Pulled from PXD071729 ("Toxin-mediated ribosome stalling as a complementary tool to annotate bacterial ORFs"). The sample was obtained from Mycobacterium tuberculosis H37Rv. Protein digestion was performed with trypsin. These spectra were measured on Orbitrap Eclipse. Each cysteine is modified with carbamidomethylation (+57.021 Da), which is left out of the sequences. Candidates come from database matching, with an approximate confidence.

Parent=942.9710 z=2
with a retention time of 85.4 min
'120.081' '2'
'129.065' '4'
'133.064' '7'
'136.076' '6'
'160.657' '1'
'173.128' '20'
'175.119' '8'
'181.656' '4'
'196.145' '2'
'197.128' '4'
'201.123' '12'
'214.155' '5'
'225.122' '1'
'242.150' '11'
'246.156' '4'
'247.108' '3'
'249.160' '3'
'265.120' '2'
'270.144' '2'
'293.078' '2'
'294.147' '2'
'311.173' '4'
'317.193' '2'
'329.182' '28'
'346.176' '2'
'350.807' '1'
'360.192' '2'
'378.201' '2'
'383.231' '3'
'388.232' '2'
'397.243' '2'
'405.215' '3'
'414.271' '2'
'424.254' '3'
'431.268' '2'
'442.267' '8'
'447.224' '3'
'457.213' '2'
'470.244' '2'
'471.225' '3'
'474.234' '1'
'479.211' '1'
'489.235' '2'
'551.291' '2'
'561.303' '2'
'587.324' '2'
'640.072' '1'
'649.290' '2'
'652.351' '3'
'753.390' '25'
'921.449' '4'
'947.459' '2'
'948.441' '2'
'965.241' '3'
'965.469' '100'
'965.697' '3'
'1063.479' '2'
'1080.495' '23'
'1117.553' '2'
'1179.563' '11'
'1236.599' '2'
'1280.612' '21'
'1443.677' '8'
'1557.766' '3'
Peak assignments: y1+ at 175.119 | y2+ at 246.156 | y3+ at 317.193 | y4+ at 388.232 | y5+ at 551.291 | y7+ at 753.390 | y9+ at 965.469 | y10+ at 1080.495 | y11+ at 1179.563 | y12+ at 1280.612 | y13+ at 1443.677 | b2+ at 201.123 | b3+ at 329.182 | b4+ at 442.267 | y9-H2O+ at 947.459 | y9-NH3+ at 948.441 | y9-H2O++ at 474.234 | y10-NH3+ at 1063.479 | b3-H2O+ at 311.173 | b4-H2O+ at 424.254 | b5-H2O+ at 587.324 | a2+ at 173.128 | a4+ at 414.271 | int(LQ-CO) at 214.155 | int(LQ) at 242.150 | int(YT-H2O) at 247.108 | int(YT) at 265.120 | int(LYT-H2O) at 360.192 | int(LYT) at 378.201 | int(QLY) at 405.215 | int(YTVD) at 479.211 | Y immonium at 136.076
Match: SLQLYTVDPDTTYAAAR
Assignment confidence: 99%
Elemental formula: C83H129N21O29
Monoisotopic mass: 1883.9265 Da
Explained intensity: 80%
Organism: Mycobacterium tuberculosis
Neutral mass: 1883.927 Da
Residues the ladder does not order: S1-L2, P9-D10